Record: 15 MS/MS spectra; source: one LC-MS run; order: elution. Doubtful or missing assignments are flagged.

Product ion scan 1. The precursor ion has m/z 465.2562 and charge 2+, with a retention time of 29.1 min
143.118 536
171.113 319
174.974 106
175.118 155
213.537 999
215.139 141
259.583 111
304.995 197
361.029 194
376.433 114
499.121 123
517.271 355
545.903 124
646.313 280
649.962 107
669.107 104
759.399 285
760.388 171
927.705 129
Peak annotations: {"a2": 143.118, "b2": 171.113, "y1": 175.118, "y5": 517.271, "y6": 646.313, "y7": 759.399}
Rank 1: AVLEAVGDR (99%)
Neutral mass: 928.498 Da

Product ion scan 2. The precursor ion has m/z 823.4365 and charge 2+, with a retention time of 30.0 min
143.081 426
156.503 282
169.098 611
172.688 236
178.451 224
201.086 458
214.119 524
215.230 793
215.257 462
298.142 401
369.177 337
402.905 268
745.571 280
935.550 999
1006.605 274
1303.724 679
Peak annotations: {"b2": 143.081, "b3": 214.119, "internal AEP": 298.142, "internal AAEP": 369.177, "y9": 935.550, "y13": 1303.724}
Rank 1: AAAEPAEAPTLAGHALR (90%)
Neutral mass: 1644.858 Da

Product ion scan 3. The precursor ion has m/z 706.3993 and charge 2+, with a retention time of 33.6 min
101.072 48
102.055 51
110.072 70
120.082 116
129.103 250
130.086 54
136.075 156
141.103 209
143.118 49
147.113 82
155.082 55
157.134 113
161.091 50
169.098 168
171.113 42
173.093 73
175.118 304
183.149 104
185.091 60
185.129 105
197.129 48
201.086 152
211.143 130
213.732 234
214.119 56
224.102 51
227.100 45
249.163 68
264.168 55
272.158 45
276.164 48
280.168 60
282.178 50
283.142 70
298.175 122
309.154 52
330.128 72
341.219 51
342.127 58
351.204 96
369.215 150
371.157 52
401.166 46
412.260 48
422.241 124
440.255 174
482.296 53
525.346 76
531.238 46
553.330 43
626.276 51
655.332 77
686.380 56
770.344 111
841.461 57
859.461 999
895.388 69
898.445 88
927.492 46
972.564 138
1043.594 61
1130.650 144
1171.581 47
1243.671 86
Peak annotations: {"Q immonium": 101.072, "a2": 141.103, "internal TA-H2O": 155.082, "internal AI-CO": 157.134, "b2": 169.098, "internal TA": 173.093, "y1": 175.118, "internal PL-CO": 183.149, "internal PS": 185.091, "internal AI": 185.129, "internal PL": 211.143, "b3-H2O": 264.168, "internal PLS-H2O": 280.168, "b3": 282.178, "internal PLS": 298.175, "a4": 341.219, "b4-H2O": 351.204, "b4": 369.215, "a5": 412.260, "b5-H2O": 422.241, "b5": 440.255, "internal PLSAI": 482.296, "b6": 553.330, "y8-H2O": 841.461, "y8": 859.461, "y9": 972.564, "y10": 1043.594}
Rank 1: APLSAIPSTATQVR (90%)
Neutral mass: 1410.784 Da

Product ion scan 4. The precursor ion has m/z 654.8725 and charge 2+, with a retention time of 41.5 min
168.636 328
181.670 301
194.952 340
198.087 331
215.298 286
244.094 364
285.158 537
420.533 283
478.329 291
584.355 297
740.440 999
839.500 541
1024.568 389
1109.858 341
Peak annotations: {"b3": 285.158, "y6": 584.355, "y8": 740.440, "y9": 839.500}
Rank 1: NGLNAVGVAPIAGR (90%)
Neutral mass: 1307.730 Da

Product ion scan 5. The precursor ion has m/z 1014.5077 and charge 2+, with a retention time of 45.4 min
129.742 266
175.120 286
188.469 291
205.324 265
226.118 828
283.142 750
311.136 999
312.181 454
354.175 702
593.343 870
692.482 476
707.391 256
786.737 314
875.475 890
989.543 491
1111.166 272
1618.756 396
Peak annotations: {"y1": 175.120, "internal PQ": 226.118, "a2": 283.142, "b2": 311.136, "y2": 312.181, "internal PQQ": 354.175, "y5": 593.343, "y6": 707.391, "y8": 875.475, "y9": 989.543}
Rank 1: YFVPQQFENPANPAIHR (90%)
Neutral mass: 2027.001 Da

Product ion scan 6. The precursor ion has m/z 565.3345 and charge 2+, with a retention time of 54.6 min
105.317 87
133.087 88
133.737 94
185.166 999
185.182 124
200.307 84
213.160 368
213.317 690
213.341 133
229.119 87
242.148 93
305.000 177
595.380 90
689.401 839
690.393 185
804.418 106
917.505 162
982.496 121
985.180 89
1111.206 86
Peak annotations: {"a2": 185.166, "b2": 213.160, "internal LD": 229.119, "y7": 689.401, "y8": 804.418, "y9": 917.505}
Rank 1: LVLDPGLGFAK (90%)
Neutral mass: 1128.654 Da

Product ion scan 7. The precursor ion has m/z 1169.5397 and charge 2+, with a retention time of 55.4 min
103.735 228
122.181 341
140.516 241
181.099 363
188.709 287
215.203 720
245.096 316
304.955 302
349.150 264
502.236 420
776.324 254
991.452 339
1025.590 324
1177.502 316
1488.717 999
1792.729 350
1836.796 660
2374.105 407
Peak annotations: {"b2-CH4SO": 181.099, "b2": 245.096, "internal GYQ": 349.150, "b5": 502.236, "y8": 991.452, "y10": 1177.502, "y13": 1488.717}
Rank 1: M[Oxidation]PSAVGYQPTLADEMGELQER (90%)
Neutral mass: 2337.065 Da

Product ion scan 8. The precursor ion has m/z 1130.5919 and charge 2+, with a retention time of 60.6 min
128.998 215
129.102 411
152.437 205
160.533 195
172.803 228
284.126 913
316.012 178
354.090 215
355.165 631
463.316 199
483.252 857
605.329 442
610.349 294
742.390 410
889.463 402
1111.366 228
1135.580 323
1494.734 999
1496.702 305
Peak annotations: {"y1-H2O": 129.102, "internal PAD": 284.126, "internal PADA": 355.165, "y7": 605.329, "y8": 742.390, "y9": 889.463, "y11": 1135.580, "y14": 1494.734}
Rank 1: LGLPADAKPFDFVFHGGSGSLK (60%); else something unlisted (40%)
Neutral mass: 2259.169 Da

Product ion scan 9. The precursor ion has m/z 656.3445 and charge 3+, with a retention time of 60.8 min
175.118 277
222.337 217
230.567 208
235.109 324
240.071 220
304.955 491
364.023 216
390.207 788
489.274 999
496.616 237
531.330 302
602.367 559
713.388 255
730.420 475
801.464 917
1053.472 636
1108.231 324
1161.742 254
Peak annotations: {"y1": 175.118, "y4": 390.207, "y5": 489.274, "y6": 602.367, "y7-NH3": 713.388, "y7": 730.420, "y8": 801.464, "b9": 1053.472}
Rank 1: VTHDLTQEEIAQLVGASR (90%)
Neutral mass: 1966.012 Da

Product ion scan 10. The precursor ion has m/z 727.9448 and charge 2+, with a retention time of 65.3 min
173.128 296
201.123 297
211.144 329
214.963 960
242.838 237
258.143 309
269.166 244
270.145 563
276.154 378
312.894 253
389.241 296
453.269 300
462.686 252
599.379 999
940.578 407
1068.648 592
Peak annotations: {"internal TV-CO": 173.128, "internal TV": 201.123, "internal LP": 211.144, "y2-H2O": 258.143, "b3-H2O": 270.145, "y2": 276.154, "y3": 389.241, "internal PLLE": 453.269, "y5": 599.379, "y8": 940.578, "y9": 1068.648}
Rank 1: VSTVKDLLPLLEK (90%)
Neutral mass: 1453.875 Da

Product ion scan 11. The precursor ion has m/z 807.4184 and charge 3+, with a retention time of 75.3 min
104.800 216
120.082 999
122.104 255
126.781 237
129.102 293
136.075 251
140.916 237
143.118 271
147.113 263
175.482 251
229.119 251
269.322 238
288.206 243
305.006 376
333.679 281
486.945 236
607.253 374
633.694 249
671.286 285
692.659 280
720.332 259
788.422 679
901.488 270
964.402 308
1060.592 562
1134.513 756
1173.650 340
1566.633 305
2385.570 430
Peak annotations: {"y1-H2O": 129.102, "Y immonium": 136.075, "y1": 147.113, "y5": 607.253, "y6": 720.332, "y8": 964.402, "y10": 1134.513, "b10": 1173.650}
Rank 1: YKDLQDIIAILGIDELSEEDK (90%)
Neutral mass: 2419.233 Da

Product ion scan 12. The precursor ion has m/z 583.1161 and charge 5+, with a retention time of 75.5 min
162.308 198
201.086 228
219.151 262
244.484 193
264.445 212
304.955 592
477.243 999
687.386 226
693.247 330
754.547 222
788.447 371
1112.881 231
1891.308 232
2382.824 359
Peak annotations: {"y5": 477.243, "b6": 687.386, "y8": 788.447}
Rank 1: KPFQSVIADTGISVSEIDHVVLVGGSTR (60%); else something unlisted (40%)
Neutral mass: 2910.544 Da

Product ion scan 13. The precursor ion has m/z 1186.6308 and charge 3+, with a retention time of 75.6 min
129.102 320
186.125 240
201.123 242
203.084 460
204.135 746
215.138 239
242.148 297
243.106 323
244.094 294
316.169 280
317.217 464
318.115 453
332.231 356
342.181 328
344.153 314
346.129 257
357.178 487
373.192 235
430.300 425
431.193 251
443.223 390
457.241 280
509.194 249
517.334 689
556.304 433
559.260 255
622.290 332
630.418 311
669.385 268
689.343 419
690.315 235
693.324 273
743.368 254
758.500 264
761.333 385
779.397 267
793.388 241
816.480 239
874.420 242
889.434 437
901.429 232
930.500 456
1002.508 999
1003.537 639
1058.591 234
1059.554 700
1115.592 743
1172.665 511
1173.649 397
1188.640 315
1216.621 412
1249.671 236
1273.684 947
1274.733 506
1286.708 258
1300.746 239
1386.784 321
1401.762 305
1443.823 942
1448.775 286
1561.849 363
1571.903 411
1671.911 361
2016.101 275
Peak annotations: {"y1-H2O": 129.102, "y2-H2O": 186.125, "y2": 204.135, "internal GGQ": 243.106, "internal AML": 316.169, "y3": 317.217, "internal TGGQ": 344.153, "internal LQD": 357.178, "internal MLQ": 373.192, "y4": 430.300, "internal DMAI": 431.193, "y5": 517.334, "y6": 630.418, "b15 2+": 779.397, "y8": 816.480, "b8": 889.434, "b9": 1002.508, "y10": 1059.554, "b10": 1115.592, "y11": 1172.665, "a11": 1188.640, "b11": 1216.621, "b12": 1273.684, "y13": 1386.784, "y14": 1443.823, "y16": 1671.911}
Rank 1: KAMLQDMAILTGGQVISEEVGLTLENADLSLLGK (99%)
Neutral mass: 3556.871 Da

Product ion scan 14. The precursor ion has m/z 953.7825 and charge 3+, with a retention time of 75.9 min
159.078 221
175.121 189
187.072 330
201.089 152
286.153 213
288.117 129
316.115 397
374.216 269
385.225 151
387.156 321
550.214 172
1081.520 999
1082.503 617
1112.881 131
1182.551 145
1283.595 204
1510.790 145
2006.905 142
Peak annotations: {"a2": 159.078, "y1": 175.121, "b2": 187.072, "internal AE": 201.089, "y2-NH3": 286.153, "a3": 288.117, "b3": 316.115, "y3": 374.216, "b4": 387.156, "b5": 550.214, "y9": 1081.520, "y10": 1182.551, "y11": 1283.595}
Rank 1: DAEAYLGEDITDAVITTPAYFNDAQR (90%)
Neutral mass: 2858.326 Da

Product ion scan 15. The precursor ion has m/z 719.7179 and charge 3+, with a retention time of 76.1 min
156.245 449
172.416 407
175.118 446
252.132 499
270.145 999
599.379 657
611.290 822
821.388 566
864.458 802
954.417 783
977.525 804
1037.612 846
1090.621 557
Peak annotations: {"y1": 175.118, "y5": 611.290, "y7-H2O": 821.388, "b9": 864.458, "y8": 954.417, "b10": 977.525, "b11": 1090.621}
Rank 1: AITAEHGALLILDEVMTGFR (90%)
Neutral mass: 2156.132 Da

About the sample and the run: Source species: Mycobacterium tuberculosis. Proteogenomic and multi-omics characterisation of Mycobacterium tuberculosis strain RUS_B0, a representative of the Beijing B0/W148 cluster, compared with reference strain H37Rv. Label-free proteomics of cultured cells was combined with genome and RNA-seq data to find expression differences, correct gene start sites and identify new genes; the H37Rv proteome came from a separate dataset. Cells grown statically in Middlebrook 7H9 with OADC, bead-beating lysis, SDS/DTT, 1D SDS-PAGE, in-gel trypsin digestion (fractionated or total load), C18 cleanup; nano-LC C18 with Q Exactive HF, data-dependent top-25 HCD. Conditions of this sample: material: cells; medium: Middlebrook 7H9 with OADC; extract: whole-cell lysate, in-gel trypsin digest. The protease here was trypsin.